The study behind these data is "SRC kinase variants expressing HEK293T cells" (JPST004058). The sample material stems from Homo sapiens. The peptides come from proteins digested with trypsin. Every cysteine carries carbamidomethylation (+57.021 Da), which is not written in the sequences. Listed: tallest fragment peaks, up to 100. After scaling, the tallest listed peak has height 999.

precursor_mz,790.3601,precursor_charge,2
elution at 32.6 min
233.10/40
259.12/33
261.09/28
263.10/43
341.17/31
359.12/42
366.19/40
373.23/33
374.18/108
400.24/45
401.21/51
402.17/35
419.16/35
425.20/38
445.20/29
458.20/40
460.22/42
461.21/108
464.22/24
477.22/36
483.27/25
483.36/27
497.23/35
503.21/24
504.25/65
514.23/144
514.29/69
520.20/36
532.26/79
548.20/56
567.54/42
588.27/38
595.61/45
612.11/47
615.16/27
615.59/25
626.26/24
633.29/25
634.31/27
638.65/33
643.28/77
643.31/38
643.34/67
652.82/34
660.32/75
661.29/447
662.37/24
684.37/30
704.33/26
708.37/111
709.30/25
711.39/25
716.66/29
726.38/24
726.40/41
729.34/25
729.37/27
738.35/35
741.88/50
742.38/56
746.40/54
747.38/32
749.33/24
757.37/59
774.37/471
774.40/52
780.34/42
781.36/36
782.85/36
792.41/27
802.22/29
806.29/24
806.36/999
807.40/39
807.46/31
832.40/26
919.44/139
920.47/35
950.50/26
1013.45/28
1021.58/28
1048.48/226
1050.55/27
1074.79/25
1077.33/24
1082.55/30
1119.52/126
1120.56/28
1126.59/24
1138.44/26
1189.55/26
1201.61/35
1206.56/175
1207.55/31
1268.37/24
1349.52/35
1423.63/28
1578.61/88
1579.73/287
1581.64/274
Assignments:
* 233.10 = a2
* 261.09 = b2
* 374.18 = b3
* 400.24 = y3
* 401.21 = EISA internal
* 460.22 = y7²⁺
* 461.21 = b4
* 483.27 = y4-H3PO4
* 514.23 = b5-H2O
* 633.29 = a6
* 643.28 = b6-H2O
* 660.32 = y11²⁺
* 661.29 = b6
* 708.37 = y6-H3PO4
* 709.30 = y5
* 774.37 = b7
* 781.36 = parent-H2O²⁺
* 806.36 = y6
* 919.44 = y7
* 950.50 = y8-H3PO4
* 1048.48 = y8
* 1119.52 = y9
* 1206.56 = y10
Candidate sequences:
1. MEISAELPQT(+79.97)PQR (99%)
Mods: phosphorylation on T10; Mass error: -3.6 ppm; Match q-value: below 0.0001; Source protein: E3 ubiquitin-protein ligase UBR1 (UBR1, Q8IWV7); Residues: 12-24; Precursor neutral mass: 1578.706 Da